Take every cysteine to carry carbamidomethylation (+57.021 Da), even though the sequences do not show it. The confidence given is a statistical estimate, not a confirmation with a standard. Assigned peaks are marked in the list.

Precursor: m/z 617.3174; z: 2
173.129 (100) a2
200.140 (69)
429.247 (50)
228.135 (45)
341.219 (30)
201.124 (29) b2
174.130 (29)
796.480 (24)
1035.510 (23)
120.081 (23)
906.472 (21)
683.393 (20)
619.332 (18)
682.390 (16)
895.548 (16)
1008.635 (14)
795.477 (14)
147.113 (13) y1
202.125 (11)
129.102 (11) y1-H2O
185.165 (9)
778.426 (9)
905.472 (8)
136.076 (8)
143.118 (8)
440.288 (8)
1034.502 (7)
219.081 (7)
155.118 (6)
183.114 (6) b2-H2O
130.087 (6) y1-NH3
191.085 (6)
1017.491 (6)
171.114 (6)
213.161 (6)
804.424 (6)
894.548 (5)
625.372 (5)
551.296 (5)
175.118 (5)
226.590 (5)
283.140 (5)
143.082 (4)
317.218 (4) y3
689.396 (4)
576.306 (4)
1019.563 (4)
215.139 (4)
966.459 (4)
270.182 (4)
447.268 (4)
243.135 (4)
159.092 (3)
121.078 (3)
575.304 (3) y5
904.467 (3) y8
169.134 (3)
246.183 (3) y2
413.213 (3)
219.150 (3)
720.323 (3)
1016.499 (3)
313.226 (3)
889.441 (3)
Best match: SLETDLEEAVK
Posterior probability: 0.99
Error: +5.4 ppm
Share of listed intensity explained: 23%
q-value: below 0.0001
Order not fixed by the main ion series: S1-L2, T4-L6
Apparently also in the isolation window: NILVIGPVPGQK (2+, m/z 617.88): b2 228.14, b3 341.22, y4 429.25, b4 440.29, y6 625.37, y7 682.39, y8 795.48, y9 894.55

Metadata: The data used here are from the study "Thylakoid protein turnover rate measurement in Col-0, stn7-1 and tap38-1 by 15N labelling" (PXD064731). Sample from Arabidopsis thaliana. Sample details: strain: Col-0; genotype: wild type; treatment: 15N metabolic labelling. Enzyme: trypsin. Spectra from Orbitrap Exploris 240, fragmentation method HCD.